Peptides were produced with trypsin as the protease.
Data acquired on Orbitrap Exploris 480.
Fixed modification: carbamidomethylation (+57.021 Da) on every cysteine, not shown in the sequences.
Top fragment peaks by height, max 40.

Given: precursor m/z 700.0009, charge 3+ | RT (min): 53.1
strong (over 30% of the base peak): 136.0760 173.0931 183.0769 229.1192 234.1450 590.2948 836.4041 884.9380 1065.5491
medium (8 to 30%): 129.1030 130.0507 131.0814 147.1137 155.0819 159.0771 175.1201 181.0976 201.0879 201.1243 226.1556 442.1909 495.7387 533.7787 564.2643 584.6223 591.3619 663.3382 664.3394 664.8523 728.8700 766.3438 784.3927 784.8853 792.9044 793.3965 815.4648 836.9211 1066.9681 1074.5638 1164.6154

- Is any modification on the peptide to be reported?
  No, none to report.

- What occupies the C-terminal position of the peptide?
  Residue: arginine (R).

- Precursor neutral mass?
  2096.981 Da, where the mass equals 3 times (m/z − 1.00728).

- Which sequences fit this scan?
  {"EAEPSQEYVSYSHGVFLR": "very high, 99%"}

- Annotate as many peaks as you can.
  175.1201  y_1
591.3619  y_5
815.4648  y_7
1065.5491  y_9
1164.6154  y_10
664.3394  y_11 2+
728.8700  y_12 2+
792.9044  y_13 2+
836.4041  y_14 2+
884.9380  y_15 2+
590.2948  y_15 3+
201.0879  b_2
784.3927  y_13-NH3 2+
183.0769  b_2-H2O
173.0931  a_2
442.1909  int. EPSQ
136.0760  immonium Y